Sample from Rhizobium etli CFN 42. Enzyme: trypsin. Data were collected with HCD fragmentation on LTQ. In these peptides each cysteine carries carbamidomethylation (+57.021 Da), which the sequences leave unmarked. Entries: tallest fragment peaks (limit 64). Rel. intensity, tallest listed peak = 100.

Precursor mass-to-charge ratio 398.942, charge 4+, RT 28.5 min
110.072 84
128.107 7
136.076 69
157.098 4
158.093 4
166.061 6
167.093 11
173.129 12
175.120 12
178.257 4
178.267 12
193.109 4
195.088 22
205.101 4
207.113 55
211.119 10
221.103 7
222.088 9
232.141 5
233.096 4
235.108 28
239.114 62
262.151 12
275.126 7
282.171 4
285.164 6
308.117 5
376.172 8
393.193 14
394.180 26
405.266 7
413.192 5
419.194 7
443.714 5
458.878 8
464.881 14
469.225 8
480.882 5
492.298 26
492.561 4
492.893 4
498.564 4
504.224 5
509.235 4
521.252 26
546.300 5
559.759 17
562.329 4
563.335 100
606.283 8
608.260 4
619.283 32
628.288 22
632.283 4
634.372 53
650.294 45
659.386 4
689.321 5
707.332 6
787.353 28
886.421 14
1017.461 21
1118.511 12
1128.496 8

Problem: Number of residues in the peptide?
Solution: It contains 13 residues.

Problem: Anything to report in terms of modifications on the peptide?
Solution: No, none.

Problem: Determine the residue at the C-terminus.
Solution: R, that is, arginine.

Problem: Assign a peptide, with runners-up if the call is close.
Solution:
  VTHHTMVHEQMSR	very high, 99%

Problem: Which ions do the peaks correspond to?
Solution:
immonium H 110.072
internal-TH 239.114
y5 650.294
y10-H2O^2 619.283
y6 787.353
y4 521.252
y6^2 394.180
y10^2 628.288
y8 1017.461
y9^2 559.759
y3 393.193
y11^3 464.881
y7 886.421
y9 1118.511
y2 262.151
a2 173.129
y1 175.120
internal-TH-CO 211.119
internal-THH 376.172
internal-HTMV 469.225
internal-HH 275.126
y10^3 419.194
internal-TH-H2O 221.103
b6 707.332
y4-NH3 504.224
b6-H2O 689.321
y7^2 443.714
y12^3 498.564
y5-H2O 632.283
internal-TM 233.096
internal-TM-CO 205.101
y8^2 509.235
y1-NH3 158.093

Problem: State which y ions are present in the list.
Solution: y1, y2, y3, y4, y5, y6, y7, y8, y9, y10, y11 and y12.

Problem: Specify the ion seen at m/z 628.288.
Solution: m/z 628.288 is labelled y10^2, which refers to the last 10 residues (HTMVHEQMSR), charge 2+.